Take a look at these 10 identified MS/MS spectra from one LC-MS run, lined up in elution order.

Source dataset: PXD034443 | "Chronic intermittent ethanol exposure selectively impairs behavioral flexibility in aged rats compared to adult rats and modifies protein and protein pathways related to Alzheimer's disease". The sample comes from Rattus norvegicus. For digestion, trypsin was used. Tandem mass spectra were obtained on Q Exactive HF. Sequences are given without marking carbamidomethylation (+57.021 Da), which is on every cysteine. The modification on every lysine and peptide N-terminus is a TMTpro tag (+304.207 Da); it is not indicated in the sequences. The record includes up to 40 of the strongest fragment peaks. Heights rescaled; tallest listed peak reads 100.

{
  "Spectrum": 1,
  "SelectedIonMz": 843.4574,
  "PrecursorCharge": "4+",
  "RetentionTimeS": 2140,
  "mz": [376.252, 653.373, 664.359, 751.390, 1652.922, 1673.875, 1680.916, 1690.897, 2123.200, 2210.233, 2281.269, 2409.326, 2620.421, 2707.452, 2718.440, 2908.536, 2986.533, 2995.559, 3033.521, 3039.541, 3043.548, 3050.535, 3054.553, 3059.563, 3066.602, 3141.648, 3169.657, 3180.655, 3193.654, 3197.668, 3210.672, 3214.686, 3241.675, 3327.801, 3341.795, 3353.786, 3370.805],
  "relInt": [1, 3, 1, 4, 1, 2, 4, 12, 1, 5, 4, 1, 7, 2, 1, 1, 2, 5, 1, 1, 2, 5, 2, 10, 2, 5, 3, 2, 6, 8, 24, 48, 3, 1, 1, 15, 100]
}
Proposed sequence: ASGGSSPNQASKPTASLSSHTRPPVQGR
Probability: 0.90
Explained intensity: 52%
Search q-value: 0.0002
Stretches of unproven order: G3-S5, P7-N8, P13-R22, P23-R28
Assigned peaks:
ion	m/z
precursor	3370.805
y16	1690.897
y22	2620.421
y18	2210.233
y27	2995.559
b12	1680.916
y19	2281.269
b6	751.390
y6	653.373
y16-NH3	1673.875
y23	2707.452
b1	376.252
y20	2409.326
a12	1652.922
y26	2908.536
y17	2123.200
b5	664.359
b22	2718.440

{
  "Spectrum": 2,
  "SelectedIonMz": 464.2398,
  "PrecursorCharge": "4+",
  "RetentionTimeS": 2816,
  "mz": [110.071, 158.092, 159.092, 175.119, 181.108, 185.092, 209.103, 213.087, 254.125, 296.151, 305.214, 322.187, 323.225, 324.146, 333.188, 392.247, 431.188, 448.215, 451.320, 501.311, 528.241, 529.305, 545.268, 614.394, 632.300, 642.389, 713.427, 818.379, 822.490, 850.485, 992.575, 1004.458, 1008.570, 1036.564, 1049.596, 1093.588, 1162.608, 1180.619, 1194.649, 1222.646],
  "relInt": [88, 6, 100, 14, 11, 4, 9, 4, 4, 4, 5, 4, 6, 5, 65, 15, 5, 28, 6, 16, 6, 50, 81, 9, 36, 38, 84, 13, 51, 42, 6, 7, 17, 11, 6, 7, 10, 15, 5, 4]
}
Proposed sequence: SHIAHWWSPDGTR
Probability: 0.99
Explained intensity: 93%
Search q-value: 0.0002
Stretches of unproven order: G11-T12
Assigned peaks:
ion	m/z
imm(W)	159.092
imm(H)	110.071
b4	713.427
y5	545.268
y3	333.188
a5	822.490
b2	529.305
b5	850.485
b3	642.389
y6	632.300
y4	448.215
a6	1008.570
a2	501.311
b1	392.247
y1	175.119
y7	818.379
b6	1036.564
internal AH-CO	181.108
a3	614.394
internal AH	209.103
y8	1004.458
y5-NH3	528.241
y1-NH3	158.092
cleaved tag	305.214
a7	1194.649
y4-NH3	431.188
internal HW	324.146
internal PD	213.087
internal HW-CO	296.151
internal HIA	322.187
b7	1222.646
internal SP	185.092

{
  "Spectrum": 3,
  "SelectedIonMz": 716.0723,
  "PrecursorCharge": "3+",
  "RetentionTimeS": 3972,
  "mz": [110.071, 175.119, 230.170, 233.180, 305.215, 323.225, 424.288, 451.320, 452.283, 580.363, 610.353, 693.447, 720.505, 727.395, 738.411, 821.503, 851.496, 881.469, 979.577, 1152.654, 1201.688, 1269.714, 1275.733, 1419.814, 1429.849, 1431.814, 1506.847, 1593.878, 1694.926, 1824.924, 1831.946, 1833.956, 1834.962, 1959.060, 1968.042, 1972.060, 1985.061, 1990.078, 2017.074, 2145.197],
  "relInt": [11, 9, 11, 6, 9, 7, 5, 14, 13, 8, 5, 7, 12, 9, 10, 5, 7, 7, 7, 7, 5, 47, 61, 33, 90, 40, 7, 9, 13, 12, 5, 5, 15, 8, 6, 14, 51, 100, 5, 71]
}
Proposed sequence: FTSSPGLSTEDLKR
Probability: 0.99
Explained intensity: 17%
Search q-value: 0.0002
Stretches of unproven order: P5-G6, S8-D11, L12-K13
Assigned peaks:
ion	m/z
y10	1419.814
b1	452.283
y13	1694.926
y3	720.505
y1	175.119
b4	727.395
cleaved tag	305.215
y12	1593.878
b6	881.469
y7	1152.654
y11	1506.847
a1	424.288

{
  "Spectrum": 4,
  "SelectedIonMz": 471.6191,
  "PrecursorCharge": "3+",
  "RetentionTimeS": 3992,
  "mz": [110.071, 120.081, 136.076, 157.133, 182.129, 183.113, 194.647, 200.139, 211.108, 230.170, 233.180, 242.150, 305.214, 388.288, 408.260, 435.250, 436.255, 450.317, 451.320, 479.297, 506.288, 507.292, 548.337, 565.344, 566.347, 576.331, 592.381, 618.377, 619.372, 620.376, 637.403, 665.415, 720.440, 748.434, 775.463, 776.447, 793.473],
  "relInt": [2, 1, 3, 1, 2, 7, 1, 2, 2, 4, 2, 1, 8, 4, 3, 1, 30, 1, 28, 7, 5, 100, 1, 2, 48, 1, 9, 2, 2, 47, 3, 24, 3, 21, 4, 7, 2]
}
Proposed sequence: MAIQVDK
Probability: 0.99
Explained intensity: 88%
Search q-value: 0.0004
Stretches of unproven order: none
Assigned peaks:
ion	m/z
b2	507.292
y2	566.347
b3	620.376
b1	436.255
y1	451.320
y3	665.415
b4	748.434
a3	592.381
cleaved tag	305.214
y4-NH3	776.447
a2	479.297
y4-H2O	775.463
a1	408.260
a4	720.440
y4	793.473
internal IQ	242.150
y2-H2O	548.337

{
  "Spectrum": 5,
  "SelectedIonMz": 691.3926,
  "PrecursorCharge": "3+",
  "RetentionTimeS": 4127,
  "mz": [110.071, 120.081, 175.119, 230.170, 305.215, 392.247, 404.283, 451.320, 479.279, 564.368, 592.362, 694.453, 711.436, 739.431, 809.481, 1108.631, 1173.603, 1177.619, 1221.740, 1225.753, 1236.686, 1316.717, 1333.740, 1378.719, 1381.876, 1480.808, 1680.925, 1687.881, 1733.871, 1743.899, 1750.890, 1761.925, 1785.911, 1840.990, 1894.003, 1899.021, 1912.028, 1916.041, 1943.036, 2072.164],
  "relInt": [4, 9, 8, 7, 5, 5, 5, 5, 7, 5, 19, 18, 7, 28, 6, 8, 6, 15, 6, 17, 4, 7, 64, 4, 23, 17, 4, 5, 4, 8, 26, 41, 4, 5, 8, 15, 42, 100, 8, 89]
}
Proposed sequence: SSLFPQGLEDSKR
Probability: 0.99
Explained intensity: 47%
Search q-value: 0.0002
Stretches of unproven order: G7-E9, S11-K12
Assigned peaks:
ion	m/z
precursor	2072.164
y9	1333.740
b4	739.431
b3	592.362
y3	694.453
y10	1480.808
imm(F)	120.081
y7	1108.631
y1	175.119
y9-NH3	1316.717
a4	711.436
b2	479.279
y4	809.481
a3	564.368
b1	392.247
cleaved tag	305.215
y12	1680.925
b10	1378.719
y8	1236.686

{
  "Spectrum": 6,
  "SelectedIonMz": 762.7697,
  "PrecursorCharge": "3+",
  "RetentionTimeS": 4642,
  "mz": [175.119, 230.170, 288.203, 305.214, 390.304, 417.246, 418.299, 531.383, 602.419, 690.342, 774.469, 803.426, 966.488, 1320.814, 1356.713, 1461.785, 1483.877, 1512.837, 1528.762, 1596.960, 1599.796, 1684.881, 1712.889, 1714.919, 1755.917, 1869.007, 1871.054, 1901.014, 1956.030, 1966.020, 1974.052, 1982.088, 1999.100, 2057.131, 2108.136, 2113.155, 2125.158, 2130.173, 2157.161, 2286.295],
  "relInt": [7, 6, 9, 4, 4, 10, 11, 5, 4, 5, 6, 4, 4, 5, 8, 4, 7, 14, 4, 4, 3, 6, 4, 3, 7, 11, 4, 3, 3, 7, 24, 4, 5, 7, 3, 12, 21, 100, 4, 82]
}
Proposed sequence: ILAGDKNYITGDELR
Probability: 0.99
Explained intensity: 50%
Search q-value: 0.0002
Stretches of unproven order: G4-D5, K6-N7, T10-D12
Assigned peaks:
ion	m/z
precursor	2286.295
y10	1512.837
y14	1869.007
b1	418.299
y3	417.246
y2	288.203
b8	1483.877
y13	1755.917
y1	175.119
b5	774.469
y12	1684.881
y6	690.342
b2	531.383
b13	1999.100
b7	1320.814
cleaved tag	305.214
a1	390.304
b9	1596.960
y7	803.426
b3	602.419
b13-NH3	1982.088
y8	966.488

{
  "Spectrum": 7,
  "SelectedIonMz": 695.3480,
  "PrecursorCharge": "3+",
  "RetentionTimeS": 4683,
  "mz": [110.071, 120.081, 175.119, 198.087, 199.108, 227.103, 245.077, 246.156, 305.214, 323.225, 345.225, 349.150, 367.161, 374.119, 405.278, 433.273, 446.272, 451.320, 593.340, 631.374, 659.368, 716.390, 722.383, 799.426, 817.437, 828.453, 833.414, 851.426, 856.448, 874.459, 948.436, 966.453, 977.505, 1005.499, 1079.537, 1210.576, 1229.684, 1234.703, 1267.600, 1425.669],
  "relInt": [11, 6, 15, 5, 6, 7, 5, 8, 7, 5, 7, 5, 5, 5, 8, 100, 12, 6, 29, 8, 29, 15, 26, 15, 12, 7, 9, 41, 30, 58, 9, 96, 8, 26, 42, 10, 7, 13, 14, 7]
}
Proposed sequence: QPEGTGMIDEEFTVAR
Probability: 0.99
Explained intensity: 91%
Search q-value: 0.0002
Stretches of unproven order: P2-E3
Assigned peaks:
ion	m/z
b1	433.273
y8	966.453
b6	874.459
y9	1079.537
y7	851.426
b6-H2O	856.448
b3	659.368
y5	593.340
b7	1005.499
y6	722.383
b5-H2O	799.426
b4	716.390
y1	175.119
y11	1267.600
y4	446.272
b5	817.437
y10	1210.576
y7-H2O	833.414
y8-H2O	948.436
y2	246.156
a1	405.278
a3	631.374
a7	977.505
cleaved tag	305.214
y13	1425.669
internal PE	227.103
y3	345.225
imm(F)	120.081
internal PE-CO	199.108
internal DE	245.077
internal DEE	374.119

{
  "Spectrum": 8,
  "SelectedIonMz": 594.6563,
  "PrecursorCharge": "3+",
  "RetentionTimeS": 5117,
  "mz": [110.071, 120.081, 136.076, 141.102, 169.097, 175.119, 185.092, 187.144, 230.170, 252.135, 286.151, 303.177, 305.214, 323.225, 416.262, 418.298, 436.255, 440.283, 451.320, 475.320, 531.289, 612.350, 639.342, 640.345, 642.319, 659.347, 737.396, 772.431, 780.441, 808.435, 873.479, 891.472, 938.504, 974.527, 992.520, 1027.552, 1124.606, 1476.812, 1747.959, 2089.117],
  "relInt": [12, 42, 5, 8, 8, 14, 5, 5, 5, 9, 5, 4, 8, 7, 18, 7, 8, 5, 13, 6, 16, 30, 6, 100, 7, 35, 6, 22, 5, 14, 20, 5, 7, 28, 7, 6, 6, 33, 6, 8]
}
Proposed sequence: MGFPATTLQDIQR
Probability: 0.99
Explained intensity: 75%
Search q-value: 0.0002
Stretches of unproven order: G2-F3
Assigned peaks:
ion	m/z
b3	640.345
imm(F)	120.081
y5	659.347
a3	612.350
y8	974.527
y6	772.431
y7	873.479
y3	416.262
y4	531.289
b5	808.435
y1	175.119
b1	436.255
cleaved tag	305.214
internal PA	169.097
internal PA-CO	141.102
b7-H2O	992.520
y5-NH3	642.319
y9-H2O	1027.552
b4	737.396
y10-H2O	1124.606
b6-H2O	891.472
a5	780.441
y2-NH3	286.151
y2	303.177

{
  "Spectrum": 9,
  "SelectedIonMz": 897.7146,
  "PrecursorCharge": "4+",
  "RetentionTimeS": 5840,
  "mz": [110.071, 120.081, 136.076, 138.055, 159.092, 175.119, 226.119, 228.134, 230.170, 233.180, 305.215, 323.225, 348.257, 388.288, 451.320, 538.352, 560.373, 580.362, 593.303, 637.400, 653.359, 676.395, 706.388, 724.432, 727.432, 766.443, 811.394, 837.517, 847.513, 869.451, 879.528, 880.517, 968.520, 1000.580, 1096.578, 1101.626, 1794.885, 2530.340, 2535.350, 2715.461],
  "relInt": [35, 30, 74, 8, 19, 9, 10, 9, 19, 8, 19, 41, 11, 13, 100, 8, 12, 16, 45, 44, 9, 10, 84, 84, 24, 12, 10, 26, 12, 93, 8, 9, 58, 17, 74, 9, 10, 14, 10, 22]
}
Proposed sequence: CQLYVQPAGSLEQQYTQSTTYISWK
Probability: 0.90
Explained intensity: 68%
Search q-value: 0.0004
Stretches of unproven order: C1-Q2, P7-T19
Assigned peaks:
ion	m/z
y1	451.320
b4	869.451
y3	724.432
b3	706.388
b6	1096.578
imm(Y)	136.076
b5	968.520
b2	593.303
y2	637.400
y4	837.517
cleaved tag	305.215
imm(W)	159.092
y5	1000.580
internal QP	226.119
y6	1101.626
internal VQ	228.134

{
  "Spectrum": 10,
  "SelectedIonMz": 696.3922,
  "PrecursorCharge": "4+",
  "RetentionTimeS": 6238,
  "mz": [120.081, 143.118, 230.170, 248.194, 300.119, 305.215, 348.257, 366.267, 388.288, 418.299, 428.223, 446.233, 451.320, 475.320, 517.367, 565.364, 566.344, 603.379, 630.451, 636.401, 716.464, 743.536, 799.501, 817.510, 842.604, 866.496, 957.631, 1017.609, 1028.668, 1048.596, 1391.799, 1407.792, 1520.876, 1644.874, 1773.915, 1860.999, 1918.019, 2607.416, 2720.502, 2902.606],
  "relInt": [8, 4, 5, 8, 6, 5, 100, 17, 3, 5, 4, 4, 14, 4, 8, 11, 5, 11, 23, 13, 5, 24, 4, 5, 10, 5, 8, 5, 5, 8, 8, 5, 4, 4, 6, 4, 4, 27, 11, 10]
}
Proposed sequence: IVLLVDASQQTDFPSDIANK
Probability: 0.99
Explained intensity: 35%
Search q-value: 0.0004
Stretches of unproven order: S8-F13, P14-I17
Assigned peaks:
ion	m/z
b4	743.536
b3	630.451
y1	451.320
y3	636.401
y2	565.364
b5	842.604
b6	957.631
imm(F)	120.081
b2	517.367
y7	1048.596
internal PSD	300.119
b7	1028.668
cleaved tag	305.215
b1	418.299